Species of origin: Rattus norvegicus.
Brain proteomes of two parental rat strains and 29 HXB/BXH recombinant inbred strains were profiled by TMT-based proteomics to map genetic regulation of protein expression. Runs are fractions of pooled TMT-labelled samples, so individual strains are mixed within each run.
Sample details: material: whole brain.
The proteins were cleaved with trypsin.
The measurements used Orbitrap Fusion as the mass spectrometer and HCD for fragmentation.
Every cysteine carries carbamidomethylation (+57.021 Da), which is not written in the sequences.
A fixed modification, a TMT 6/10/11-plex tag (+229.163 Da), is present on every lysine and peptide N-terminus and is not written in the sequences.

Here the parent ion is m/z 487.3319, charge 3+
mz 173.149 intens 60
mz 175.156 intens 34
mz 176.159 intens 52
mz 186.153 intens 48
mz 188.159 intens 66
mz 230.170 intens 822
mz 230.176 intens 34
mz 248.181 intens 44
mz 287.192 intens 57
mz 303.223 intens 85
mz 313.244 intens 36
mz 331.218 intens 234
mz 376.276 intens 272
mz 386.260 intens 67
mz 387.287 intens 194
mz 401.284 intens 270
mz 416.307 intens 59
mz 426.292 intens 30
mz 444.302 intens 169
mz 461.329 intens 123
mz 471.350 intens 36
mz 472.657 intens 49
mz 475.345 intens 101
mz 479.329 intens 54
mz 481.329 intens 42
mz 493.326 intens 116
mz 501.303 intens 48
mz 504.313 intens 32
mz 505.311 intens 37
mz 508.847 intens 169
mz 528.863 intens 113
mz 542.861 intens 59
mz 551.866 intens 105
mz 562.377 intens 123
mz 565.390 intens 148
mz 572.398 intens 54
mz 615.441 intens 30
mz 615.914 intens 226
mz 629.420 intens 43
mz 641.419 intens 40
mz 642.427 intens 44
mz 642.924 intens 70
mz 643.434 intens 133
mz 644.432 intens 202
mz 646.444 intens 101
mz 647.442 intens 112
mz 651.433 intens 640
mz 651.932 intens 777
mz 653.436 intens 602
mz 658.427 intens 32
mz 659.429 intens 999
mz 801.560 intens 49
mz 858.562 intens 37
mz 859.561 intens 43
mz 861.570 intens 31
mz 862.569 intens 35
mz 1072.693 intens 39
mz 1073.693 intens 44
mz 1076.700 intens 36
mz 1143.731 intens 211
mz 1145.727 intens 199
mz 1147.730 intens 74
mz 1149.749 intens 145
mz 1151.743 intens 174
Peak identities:
mz,ion
376.276,y1 +K
475.345,y2 +V
562.377,y3 +S
659.429,y4 +P
508.847,y5++ +K
565.390,y6++ +L
331.218,b1 +T
444.302,b2 +L
801.560,b3 +K
401.284,b3++
493.326,b5++ +PS
542.861,b6++ +V
641.419,y4-H2O
426.292,b2-H2O
303.223,a1
416.307,a2
481.329,precursor-H2O+++
230.170,intact tag
ID: TLKPSVK
Probability: 99%
Other candidates: -
Modified residues: only the fixed ones | Chemical formula: C59[13C]12H125N12[15N]3O16 | Theoretical neutral mass: 1458.9742 Da | Precursor mass error: -0.2 ppm | Matched intensity: 41% | Cleavages seen: 6 of 6 | Protein's organism: Rattus norvegicus